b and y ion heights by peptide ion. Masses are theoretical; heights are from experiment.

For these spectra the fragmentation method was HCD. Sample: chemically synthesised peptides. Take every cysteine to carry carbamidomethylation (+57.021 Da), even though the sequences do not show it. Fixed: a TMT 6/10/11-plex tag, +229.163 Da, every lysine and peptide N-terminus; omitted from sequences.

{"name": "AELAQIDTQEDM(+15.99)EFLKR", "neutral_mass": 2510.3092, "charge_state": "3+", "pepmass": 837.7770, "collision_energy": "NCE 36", "mz_values": [742.430, 430.250, 614.371, 543.334, 970.541, 175.119, 301.207, 396.768, 855.514, 534.807, 771.395, 1443.716, 461.290, 1071.588, 532.377, 323.234, 592.321, 645.461, 921.572, 1199.647, 266.692, 1169.106, 1328.690, 828.909, 984.999, 1041.541, 1068.607, 1183.634, 1656.810, 656.842, 885.451, 1312.677], "intensity_values": [100, 86, 78, 72, 67, 56, 39, 36, 33, 25, 16, 16, 12, 11, 8, 6, 6, 6, 6, 6, 5, 5, 5, 3, 3, 3, 3, 3, 3, 2, 2, 2], "annotation": ["b5", "b2", "b4", "b3", "b7", "y1", "b1", "y4++", "b6", "y6++", "y10++", "b11", "y5++", "b8", "y2", "y3++", "y7++", "y3", "y5", "b9", "y2++", "b16++", "b10", "y11++", "y14++", "y15++", "y6", "y7", "y11", "y8++", "y12++", "y8"]}

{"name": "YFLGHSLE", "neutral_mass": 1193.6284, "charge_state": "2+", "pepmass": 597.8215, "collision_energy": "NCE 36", "mz_values": [710.407, 540.302, 653.386, 424.237, 467.753, 393.234, 148.060, 847.466, 261.145, 934.498], "intensity_values": [100, 20, 20, 19, 19, 11, 3, 3, 2, 1], "annotation": ["b4", "b2", "b3", "b5++", "b6++", "b1", "y1", "b5", "y2", "b6"]}

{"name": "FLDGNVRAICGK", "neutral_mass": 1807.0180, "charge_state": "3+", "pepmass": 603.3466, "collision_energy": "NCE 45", "mz_values": [605.350, 593.328, 776.414, 377.239, 433.297, 777.449, 602.345, 376.276, 662.371, 490.323, 706.412, 875.482, 659.859, 516.295, 516.813, 716.401, 297.168, 467.279], "intensity_values": [100, 93, 90, 81, 62, 57, 53, 52, 47, 39, 36, 25, 11, 10, 10, 7, 5, 5], "annotation": ["b3", "y3", "b5", "b1", "y2", "y5", "y9++", "y1", "b4", "b2", "y4", "b6", "y10++", "b7++", "y7++", "y11++", "y3++", "y6++"]}

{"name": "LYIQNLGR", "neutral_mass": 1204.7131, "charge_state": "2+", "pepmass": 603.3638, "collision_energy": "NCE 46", "mz_values": [506.318, 343.254, 175.119, 619.402, 747.460, 863.473, 232.140, 345.224, 587.326, 861.503, 700.410, 459.267], "intensity_values": [100, 80, 56, 42, 23, 15, 14, 10, 10, 9, 8, 7], "annotation": ["b2", "b1", "y1", "b3", "b4", "y7", "y2", "y3", "y5", "b5", "y6", "y4"]}

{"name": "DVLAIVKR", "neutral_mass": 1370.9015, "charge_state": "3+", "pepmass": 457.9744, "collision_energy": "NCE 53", "mz_values": [345.197, 444.266, 175.119, 557.350, 628.387, 741.471, 316.226, 631.445, 815.566, 408.287, 514.363, 532.377], "intensity_values": [100, 62, 49, 46, 27, 3, 2, 2, 2, 1, 1, 1], "annotation": ["b1", "b2", "y1", "b3", "b4", "b5", "y3++", "y3", "y5", "y5++", "y7++", "y2"]}

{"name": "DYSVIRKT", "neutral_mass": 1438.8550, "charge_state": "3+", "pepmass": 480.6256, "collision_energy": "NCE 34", "mz_values": [548.340, 345.197, 595.292, 477.323, 694.361, 482.277, 508.260, 466.808, 373.758, 423.292, 807.445, 317.216, 963.546], "intensity_values": [100, 65, 61, 57, 45, 29, 18, 9, 6, 6, 6, 4, 2], "annotation": ["y7++", "b1", "b3", "y2", "b4", "b6++", "b2", "y6++", "y4++", "y5++", "b5", "y3++", "b6"]}